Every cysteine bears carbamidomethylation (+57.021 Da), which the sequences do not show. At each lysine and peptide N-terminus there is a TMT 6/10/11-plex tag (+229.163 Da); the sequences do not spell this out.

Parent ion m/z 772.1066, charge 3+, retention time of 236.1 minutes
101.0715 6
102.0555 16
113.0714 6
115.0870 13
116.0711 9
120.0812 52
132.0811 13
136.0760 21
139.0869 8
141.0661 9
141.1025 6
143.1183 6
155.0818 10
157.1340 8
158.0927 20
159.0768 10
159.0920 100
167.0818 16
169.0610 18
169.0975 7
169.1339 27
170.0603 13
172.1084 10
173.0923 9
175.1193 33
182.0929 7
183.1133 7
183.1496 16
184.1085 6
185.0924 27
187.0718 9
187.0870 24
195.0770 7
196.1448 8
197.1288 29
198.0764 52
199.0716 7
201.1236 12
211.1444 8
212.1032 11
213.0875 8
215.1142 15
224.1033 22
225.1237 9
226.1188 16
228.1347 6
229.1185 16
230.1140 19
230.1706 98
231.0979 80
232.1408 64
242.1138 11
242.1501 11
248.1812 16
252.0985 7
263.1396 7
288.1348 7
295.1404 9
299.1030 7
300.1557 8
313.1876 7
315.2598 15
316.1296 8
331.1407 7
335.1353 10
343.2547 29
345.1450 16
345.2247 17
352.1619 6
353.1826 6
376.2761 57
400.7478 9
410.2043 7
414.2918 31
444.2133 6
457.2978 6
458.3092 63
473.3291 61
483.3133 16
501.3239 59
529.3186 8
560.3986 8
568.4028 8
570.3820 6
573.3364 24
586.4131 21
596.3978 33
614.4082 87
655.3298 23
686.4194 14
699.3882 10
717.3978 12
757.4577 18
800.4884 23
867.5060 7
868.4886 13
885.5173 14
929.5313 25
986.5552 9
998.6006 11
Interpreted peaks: 175.1193: y1+ +R, 232.1408: y2+ +G, 345.2247: y3+ +L, 458.3092: y4+ +L, 573.3364: y5+ +D, 686.4194: y6+ +L, 757.4577: y7+ +A, 885.5173: y8+ +Q, 998.6006: y9+ +I, 343.2547: b1+ +I, 414.2918: b2+ +A, 501.3239: b3+ +S, 614.4082: b4+ +L, 800.4884: b5+ +W, 929.5313: b6+ +E, 986.5552: b7+ +G, 158.0927: y1-NH3+, 215.1142: y2-NH3+, 867.5060: y8-H2O+, 868.4886: y8-NH3+, 483.3133: b3-H2O+, 596.3978: b4-H2O+, 315.2598: a1+, 473.3291: a3+, 586.4131: a4+, 141.0661: internal-AS-H2O, 159.0768: internal-AS, 169.0610: internal-EG-H2O, 183.1133: internal-SL-H2O, 187.0718: internal-EG, 201.1236: internal-SL, 212.1032: internal-TQ-H2O, 229.1185: internal-LD, 230.1140: internal-TQ, 242.1501: internal-QI, 288.1348: internal-WE-CO, 300.1557: internal-ALD, 313.1876: internal-IQA, 316.1296: internal-WE, 101.0715: immonium Q, 102.0555: immonium E, 159.0920: immonium W, 230.1706: intact tag
Interpretation: IASLWEGTTQIQALDLLGR [99%]
Modified residues: only the fixed ones; Calculated monoisotopic mass: 2313.2895 Da; Error: +3.6 ppm; Bond coverage: 16 of 18; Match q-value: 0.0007; Protein: Acyl-CoA dehydrogenase (EHUX00137_LOCUS25978, A0A7S3SSN3); Residues: 501-519; Organism: Emiliania huxleyi; Observed mass: 2313.298 Da

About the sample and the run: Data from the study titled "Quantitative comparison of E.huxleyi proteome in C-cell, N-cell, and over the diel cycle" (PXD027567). The specimen is from Emiliania huxleyi. Digestion: trypsin. Run on Q Exactive HF, fragmented with HCD.